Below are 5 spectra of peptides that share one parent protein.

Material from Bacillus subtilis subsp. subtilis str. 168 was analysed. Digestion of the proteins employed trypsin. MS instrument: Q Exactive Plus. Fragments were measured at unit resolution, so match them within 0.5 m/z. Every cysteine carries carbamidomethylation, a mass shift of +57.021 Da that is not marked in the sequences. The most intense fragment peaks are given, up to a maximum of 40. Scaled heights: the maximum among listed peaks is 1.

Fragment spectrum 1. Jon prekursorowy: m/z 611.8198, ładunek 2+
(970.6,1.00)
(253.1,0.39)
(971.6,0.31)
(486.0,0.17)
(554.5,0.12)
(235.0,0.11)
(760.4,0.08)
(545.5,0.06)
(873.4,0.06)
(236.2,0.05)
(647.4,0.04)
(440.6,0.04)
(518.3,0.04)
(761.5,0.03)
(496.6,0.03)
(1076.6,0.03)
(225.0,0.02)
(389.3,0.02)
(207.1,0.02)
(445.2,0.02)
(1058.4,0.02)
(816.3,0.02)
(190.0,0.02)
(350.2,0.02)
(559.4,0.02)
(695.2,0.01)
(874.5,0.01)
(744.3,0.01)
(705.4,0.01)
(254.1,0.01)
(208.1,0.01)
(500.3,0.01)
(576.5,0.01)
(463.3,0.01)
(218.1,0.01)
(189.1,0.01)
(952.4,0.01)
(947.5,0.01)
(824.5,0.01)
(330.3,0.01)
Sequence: DHPLIEELEK
P(correct): 99%
Assignments: 970.6 y8 | 253.1 b2 | 971.6 y8 M+1 | 486.0 y8++ | 554.5 y9++ | 235.0 b2-H2O | 760.4 y6 | 545.5 y9-H2O++ | 873.4 y7 | 647.4 y5 | 518.3 y4 | 761.5 y6 M+1 | 1076.6 b9 | 225.0 a2 | 389.3 y3 | 874.5 y7 M+1 | 705.4 b6 | 947.5 b8

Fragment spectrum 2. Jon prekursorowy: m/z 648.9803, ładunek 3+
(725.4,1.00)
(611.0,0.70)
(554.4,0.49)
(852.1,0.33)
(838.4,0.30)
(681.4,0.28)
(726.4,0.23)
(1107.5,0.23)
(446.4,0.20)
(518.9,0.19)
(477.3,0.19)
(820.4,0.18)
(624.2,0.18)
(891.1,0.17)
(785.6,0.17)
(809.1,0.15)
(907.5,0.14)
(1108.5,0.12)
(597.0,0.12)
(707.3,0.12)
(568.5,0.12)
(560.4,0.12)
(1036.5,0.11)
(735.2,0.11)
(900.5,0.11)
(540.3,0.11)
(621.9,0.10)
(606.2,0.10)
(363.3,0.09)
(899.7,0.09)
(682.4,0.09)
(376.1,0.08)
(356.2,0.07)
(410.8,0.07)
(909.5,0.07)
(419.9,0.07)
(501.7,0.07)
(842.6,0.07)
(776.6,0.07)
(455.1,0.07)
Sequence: FYKIEPEEALTM[Oxidation]TNDK
P(correct): 99%
Assignments: 725.4 y6 | 611.0 b10++ | 554.4 b9++ | 838.4 y7 | 681.4 b5 | 726.4 y6 M+1 | 1107.5 b9 | 446.4 y8-H2O++ | 518.9 b8++ | 477.3 y4 | 820.4 y7-H2O | 624.2 y5 | 785.6 b13++ | 809.1 y14-H2O++ | 907.5 b7 | 1108.5 b9 M+1 | 707.3 y6-H2O | 1036.5 b8 | 735.2 b12++ | 606.2 y5-H2O | 363.3 y6++ | 899.7 y15++ or b15++ | 682.4 b5 M+1 | 376.1 y3 | 909.5 y8 | 419.9 y7++ | 842.6 b14++ | 776.6 b13-H2O++ | 455.1 y8++

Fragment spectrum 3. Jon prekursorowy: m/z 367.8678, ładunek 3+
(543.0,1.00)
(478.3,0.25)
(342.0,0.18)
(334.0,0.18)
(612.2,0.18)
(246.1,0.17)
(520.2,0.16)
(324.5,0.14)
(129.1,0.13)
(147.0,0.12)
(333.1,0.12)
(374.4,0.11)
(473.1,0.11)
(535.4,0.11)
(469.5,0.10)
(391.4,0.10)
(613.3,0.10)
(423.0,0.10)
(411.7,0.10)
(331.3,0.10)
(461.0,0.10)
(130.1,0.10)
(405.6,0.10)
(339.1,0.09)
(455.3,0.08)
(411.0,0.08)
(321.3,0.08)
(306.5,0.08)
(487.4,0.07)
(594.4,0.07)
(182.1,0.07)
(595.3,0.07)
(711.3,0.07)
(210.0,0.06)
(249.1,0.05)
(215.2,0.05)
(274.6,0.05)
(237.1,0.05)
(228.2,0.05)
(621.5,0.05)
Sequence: QEKENVQVK
P(correct): 99%
Assignments: 478.3 b8++ or y8-H2O++ | 246.1 y2 | 129.1 y1-H2O | 147.0 y1 | 374.4 y3 | 473.1 y4 | 423.0 y7++ | 487.4 y8++ | 711.3 b6-NH3 | 249.1 b4-H2O++ | 237.1 y4++

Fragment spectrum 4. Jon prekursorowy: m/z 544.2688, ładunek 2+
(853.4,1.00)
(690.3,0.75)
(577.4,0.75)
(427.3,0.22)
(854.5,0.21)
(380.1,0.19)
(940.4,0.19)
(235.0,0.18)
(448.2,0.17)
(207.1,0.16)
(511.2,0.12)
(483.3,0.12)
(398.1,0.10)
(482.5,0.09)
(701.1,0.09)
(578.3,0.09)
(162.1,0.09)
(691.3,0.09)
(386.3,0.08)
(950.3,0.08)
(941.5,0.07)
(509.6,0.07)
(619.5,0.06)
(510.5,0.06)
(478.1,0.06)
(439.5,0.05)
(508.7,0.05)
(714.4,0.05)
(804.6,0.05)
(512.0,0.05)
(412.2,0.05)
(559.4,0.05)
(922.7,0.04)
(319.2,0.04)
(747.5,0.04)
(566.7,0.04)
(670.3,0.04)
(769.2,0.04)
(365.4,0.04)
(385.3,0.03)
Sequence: FSYIEETAK
P(correct): 99%
Assignments: 853.4 y7 | 690.3 y6 | 577.4 y5 | 427.3 y7++ | 854.5 y7 M+1 | 380.1 b3-H2O | 940.4 y8 | 235.0 b2 | 448.2 y4 | 207.1 a2 | 511.2 b4 | 483.3 a4 | 398.1 b3 | 578.3 y5 M+1 | 691.3 y6 M+1 | 512.0 b4 M+1 | 319.2 y3 | 769.2 b6

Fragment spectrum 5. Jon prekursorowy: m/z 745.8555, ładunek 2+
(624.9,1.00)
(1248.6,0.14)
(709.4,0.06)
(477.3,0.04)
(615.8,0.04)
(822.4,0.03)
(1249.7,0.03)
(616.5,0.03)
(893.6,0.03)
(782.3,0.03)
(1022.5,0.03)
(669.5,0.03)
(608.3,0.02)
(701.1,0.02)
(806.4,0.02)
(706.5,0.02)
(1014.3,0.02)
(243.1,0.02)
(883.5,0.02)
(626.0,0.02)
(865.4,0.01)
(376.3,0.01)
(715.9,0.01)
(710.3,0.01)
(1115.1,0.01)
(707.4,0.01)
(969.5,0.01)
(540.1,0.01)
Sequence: IEPEEALTMTNDK
P(correct): 99%
Assignments: 624.9 y11++ | 1248.6 y11 | 709.4 y6 | 477.3 y4 | 615.8 y11-H2O++ | 822.4 y7 | 1249.7 y11 M+1 | 893.6 y8 | 782.3 b7 | 1022.5 y9 | 669.5 b6 | 608.3 y5 | 883.5 b8 | 865.4 b8-H2O | 376.3 y3 | 710.3 y6 M+1

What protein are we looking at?
Uncharacterized protein YabN (yabN, P37556).

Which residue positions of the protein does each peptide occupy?
DHPLIEELEK (38-47), QEKENVQVK (107-115), FYKIEPEEALTMTNDK (433-448), IEPEEALTMTNDK (436-448), FSYIEETAK (453-461).

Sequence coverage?
The protein has 489 residues and they cover 44 of them (9%).